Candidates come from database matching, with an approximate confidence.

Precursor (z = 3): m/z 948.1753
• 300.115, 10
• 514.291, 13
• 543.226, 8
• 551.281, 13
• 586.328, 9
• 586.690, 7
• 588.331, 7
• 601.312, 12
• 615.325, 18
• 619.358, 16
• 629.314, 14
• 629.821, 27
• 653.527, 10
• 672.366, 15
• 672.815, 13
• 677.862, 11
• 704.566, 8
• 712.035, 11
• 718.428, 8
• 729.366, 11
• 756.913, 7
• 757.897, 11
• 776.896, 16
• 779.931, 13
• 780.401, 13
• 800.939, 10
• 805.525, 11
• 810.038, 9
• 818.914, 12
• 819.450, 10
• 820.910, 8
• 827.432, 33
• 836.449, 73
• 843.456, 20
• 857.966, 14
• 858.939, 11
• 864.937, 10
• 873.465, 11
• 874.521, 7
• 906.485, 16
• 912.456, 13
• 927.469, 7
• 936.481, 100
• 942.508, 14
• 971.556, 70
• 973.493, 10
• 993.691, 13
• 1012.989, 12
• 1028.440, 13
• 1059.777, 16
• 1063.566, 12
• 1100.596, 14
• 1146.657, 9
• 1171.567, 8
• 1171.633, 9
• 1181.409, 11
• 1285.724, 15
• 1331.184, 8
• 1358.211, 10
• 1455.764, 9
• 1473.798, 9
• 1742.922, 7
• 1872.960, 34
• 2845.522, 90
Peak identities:
  619.358 y5
  718.428 y6 +V
  874.521 y8 +GV
  971.556 y9 +P
  1100.596 y10 +E
  1171.633 y11 +A
  586.328 b6
  843.456 b8 +EK
  629.314 b12^2
  729.366 b14^2 +IS
  836.449 b16^2 +TL
  1742.922 b17 +A
  936.481 b18^2 +E
  1455.764 y14-NH3
  827.432 b16-H2O^2
  927.469 b18-H2O^2
  942.508 precursor-NH3^3
Candidate sequences:
1. KIASGEEKELGDISTLAEPGVVDMLIK [0.90]
Theoretical neutral mass: 2841.5045 Da | Mass error: -0.2 ppm | Bonds covered: 10 of 26 | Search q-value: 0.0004 | From protein: Acetyl-coenzyme A synthetase (CHLRE_07g353450v5, A8JFR9) | Residues: 637-663 | Measured neutral mass: 2841.504 Da

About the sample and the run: This sample is of Chlamydomonas reinhardtii origin. Recorded for this sample: material: purified mitochondria; extract: immunoprecipitation eluate. The peptides result from digestion with trypsin. Tandem mass spectra were obtained on Q Exactive.